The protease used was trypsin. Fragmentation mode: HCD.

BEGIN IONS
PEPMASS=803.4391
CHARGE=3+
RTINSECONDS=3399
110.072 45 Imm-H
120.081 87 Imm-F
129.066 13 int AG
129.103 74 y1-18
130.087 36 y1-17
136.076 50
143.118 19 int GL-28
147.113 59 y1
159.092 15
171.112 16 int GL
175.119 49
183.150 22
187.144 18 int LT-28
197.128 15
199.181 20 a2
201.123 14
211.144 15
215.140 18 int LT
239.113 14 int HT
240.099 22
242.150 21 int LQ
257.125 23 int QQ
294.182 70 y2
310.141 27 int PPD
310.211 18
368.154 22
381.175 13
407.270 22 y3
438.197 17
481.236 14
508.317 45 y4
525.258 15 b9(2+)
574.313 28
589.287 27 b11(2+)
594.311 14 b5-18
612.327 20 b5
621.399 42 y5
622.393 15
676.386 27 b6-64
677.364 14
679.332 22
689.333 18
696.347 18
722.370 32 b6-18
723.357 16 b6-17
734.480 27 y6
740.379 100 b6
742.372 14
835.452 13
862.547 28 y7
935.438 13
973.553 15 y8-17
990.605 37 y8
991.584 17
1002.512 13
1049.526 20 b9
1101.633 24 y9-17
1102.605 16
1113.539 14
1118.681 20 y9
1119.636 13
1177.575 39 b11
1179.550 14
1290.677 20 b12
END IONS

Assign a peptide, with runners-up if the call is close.
ILM[Oxidation]HTQPPDAGLQQQILTIFK
How sure: 0.99

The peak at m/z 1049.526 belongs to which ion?
That's b9 at m/z 1049.526, in other words the first 9 residues (ILMHTQPPD), charge 1+.